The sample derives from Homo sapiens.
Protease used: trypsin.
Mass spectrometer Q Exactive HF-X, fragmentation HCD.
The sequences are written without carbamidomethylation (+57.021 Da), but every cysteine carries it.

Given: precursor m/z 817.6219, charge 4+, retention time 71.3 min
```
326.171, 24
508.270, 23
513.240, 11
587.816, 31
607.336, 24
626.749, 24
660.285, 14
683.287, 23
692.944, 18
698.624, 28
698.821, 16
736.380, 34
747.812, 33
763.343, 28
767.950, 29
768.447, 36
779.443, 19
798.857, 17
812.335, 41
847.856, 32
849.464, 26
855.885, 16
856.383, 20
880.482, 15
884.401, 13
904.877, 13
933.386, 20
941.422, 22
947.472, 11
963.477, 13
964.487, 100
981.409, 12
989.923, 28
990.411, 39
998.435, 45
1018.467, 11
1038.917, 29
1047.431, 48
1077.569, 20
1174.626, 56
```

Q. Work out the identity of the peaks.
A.
| m/z | ion |
|---|---|
| 508.270 | y4 |
| 607.336 | y5 |
| 736.380 | y6 |
| 849.464 | y7 |
| 964.487 | y8 |
| 1077.569 | y9 |
| 1174.626 | y10 |
| 587.816 | y10^2 |
| 626.749 | b9^2 |
| 683.287 | b10^2 |
| 747.812 | b11^2 |
| 812.335 | b12^2 |
| 847.856 | b13^2 |
| 904.877 | b14^2 |
| 933.386 | b15^2 |
| 990.411 | b16^2 |
| 1047.431 | b17^2 |
| 698.624 | b17^3 |
| 947.472 | y8-NH3 |
| 513.240 | b8-H3PO4^2 |
| 698.821 | b11-H3PO4^2 |
| 763.343 | b12-H3PO4^2 |
| 798.857 | b13-H3PO4^2 |
| 855.885 | b14-H3PO4^2 |
| 884.401 | b15-H3PO4^2 |
| 941.422 | b16-H3PO4^2 |
| 981.409 | b16-H2O^2 |
| 998.435 | b17-H3PO4^2 |
| 1038.917 | b17-NH3^2 |
| 326.171 | int. PID |
| 856.383 | b14-H3PO4^2 13C |

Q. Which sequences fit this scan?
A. R[Label:13C(6)]ER[Label:13C(6)]EES[Phospho]EDELEEANGNNPIDIEVDQNK[Label:2H(4)]
Probability correct: 0.99
Alternative assignments: n/a